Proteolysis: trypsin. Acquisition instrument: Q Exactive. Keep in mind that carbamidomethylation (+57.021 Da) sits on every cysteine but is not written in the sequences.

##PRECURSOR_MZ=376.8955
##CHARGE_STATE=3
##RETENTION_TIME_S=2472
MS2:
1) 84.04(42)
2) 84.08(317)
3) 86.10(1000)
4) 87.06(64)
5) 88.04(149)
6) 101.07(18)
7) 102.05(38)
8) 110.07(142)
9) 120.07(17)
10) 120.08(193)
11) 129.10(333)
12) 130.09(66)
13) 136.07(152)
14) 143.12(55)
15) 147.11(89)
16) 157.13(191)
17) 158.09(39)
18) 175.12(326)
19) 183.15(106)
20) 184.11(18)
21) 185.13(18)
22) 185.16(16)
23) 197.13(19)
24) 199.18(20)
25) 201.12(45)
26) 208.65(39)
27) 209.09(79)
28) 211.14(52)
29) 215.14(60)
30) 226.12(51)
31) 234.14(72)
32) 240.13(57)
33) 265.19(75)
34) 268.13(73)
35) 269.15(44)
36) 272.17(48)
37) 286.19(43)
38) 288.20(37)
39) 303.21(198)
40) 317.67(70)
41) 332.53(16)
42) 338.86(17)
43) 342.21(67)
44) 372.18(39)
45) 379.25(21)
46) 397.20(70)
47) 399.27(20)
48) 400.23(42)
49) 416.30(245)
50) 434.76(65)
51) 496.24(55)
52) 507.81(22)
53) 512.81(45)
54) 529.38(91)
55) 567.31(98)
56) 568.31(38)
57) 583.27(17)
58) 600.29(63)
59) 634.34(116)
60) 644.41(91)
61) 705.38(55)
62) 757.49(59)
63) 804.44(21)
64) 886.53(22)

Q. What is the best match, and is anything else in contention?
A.
* NKELDILKR, high

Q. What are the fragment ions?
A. imm E-H2O = 84.04 | imm K-NH3 = 84.08 | imm L/I = 86.10 | a1 = 87.06 | imm D = 88.04 | imm E = 102.05 | y1-NH3 = 158.09 | y1 = 175.12 | y3^2+ = 208.65 | b2-NH3 = 226.12 | y4^2+ = 265.19 | y2-NH3 = 286.19 | y2 = 303.21 | b3 = 372.18 | y6^2+ = 379.25 | y3-NH3 = 399.27 | y3 = 416.30 | y7-H2O^2+ = 434.76 | y8^2+ = 507.81 | y4 = 529.38 | b5-NH3 = 583.27 | b5 = 600.29 | y5 = 644.41 | y6 = 757.49 | y7 = 886.53